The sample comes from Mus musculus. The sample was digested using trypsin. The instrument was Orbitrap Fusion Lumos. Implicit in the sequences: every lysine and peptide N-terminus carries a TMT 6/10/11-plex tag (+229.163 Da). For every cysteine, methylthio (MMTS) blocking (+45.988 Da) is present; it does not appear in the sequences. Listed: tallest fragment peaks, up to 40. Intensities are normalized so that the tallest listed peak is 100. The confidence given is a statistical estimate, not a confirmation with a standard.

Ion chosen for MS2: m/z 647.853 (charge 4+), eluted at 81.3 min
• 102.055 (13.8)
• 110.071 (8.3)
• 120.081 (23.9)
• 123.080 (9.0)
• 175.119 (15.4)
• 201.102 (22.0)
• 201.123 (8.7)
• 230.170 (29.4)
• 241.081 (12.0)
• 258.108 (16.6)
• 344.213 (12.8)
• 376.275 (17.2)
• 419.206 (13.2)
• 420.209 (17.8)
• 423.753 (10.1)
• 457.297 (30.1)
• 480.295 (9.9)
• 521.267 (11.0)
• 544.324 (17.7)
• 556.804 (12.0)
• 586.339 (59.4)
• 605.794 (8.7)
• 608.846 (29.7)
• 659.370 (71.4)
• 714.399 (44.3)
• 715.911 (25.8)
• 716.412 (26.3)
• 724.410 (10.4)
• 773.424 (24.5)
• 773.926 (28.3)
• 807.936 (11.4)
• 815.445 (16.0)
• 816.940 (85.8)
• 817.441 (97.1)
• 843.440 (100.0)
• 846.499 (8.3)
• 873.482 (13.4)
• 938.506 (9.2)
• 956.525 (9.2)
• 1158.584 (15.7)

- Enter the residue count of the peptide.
  19 amino acid residues.

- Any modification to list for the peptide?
  Yes (deamidation on Q3).

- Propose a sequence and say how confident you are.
  NLQ[Deamidated]QEISDLTEQIAEGGKR - confident

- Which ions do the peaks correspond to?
  y1 = 175.119, y6 = 846.499, y6(2+) = 423.753, y7(2+) = 480.295, y8(2+) = 544.324, y9(2+) = 608.846, y10(2+) = 659.370, y11(2+) = 715.911, y12(2+) = 773.424, y13(2+) = 816.940, y14(2+) = 873.482, b1 = 344.213, b2 = 457.297, b3 = 586.339, b4 = 714.399, b5 = 843.440, b6 = 956.525, b8 = 1158.584, y13-H2O(2+) = 807.936, b6-H2O = 938.506, a5 = 815.445, int(IS) = 201.123, int(Q[Deamidated]Q) = 258.108, imm(E) = 102.055, intact tag = 230.170, y11(2+)+i = 716.412, y12(2+)+i = 773.926, y13(2+)+i = 817.441

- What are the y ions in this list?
  y1, y6, y7, y8, y9, y10, y11, y12, y13 and y14.